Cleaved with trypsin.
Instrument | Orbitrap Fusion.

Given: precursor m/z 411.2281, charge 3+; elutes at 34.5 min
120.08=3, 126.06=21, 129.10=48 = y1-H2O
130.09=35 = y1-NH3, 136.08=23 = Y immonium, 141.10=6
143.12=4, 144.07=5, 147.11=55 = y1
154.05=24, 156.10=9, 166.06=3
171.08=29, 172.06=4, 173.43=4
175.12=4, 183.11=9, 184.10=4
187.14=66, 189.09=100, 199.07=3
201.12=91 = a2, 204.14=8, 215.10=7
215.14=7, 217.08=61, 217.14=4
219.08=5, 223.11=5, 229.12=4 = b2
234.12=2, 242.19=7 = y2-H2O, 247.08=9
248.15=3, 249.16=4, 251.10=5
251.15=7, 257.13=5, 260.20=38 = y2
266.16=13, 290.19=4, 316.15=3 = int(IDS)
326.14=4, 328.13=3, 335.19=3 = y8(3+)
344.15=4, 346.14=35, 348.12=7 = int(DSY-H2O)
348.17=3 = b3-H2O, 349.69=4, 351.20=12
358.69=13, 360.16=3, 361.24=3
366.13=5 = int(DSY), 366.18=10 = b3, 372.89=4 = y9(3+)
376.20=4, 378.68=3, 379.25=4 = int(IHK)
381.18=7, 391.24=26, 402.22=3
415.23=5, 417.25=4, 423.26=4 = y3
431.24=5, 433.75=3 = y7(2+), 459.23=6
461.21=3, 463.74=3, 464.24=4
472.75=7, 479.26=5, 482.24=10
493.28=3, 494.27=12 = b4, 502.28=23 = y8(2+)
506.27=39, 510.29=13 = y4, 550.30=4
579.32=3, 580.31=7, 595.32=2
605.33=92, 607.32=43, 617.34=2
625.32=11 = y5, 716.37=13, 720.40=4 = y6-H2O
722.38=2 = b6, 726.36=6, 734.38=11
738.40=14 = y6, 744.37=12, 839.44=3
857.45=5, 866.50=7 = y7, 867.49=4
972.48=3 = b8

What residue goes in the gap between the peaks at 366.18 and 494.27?
Measured gap 128.09 versus residue mass 128.09: a match to lysine (K).

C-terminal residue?
Lysine, i.e. K.

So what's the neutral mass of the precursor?
1230.662 Da, which is the difference m/z − 1.00728 multiplied by 3.

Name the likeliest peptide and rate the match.
DIHKIDSYIK
Confidence: 99%